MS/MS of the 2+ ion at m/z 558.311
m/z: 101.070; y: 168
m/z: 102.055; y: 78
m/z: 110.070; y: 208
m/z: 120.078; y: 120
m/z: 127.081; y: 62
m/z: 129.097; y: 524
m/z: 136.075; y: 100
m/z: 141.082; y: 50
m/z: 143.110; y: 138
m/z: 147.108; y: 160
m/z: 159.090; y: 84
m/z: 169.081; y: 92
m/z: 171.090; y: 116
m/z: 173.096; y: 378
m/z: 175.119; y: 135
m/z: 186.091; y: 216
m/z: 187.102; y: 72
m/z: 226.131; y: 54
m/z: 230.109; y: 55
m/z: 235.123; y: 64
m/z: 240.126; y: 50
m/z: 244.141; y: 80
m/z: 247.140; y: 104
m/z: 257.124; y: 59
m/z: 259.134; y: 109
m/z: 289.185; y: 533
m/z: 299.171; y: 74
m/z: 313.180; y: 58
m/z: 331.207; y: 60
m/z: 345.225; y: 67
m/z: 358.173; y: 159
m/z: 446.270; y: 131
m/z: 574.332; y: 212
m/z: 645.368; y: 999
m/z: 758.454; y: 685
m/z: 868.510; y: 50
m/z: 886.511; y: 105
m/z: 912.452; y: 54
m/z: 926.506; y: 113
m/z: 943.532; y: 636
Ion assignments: 101.070 (immonium Q) | 175.119 (y1) | 257.124 (internal AGQ) | 299.171 (internal GQI) | 345.225 (y3) | 358.173 (b4) | 446.270 (y4) | 574.332 (y5) | 645.368 (y6) | 758.454 (y7) | 886.511 (y8) | 926.506 (y9-17) | 943.532 (y9)
Assignment: TAGQIAQTGLR (prob. 99%)
PTMs: none
Elemental formula: C46H82N16O16
Matched intensity: 49%
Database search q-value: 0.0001
Neutral mass: 1114.607 Da
Residues the ladder does not order: T1-A2, G9-L10

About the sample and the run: The protease used was trypsin.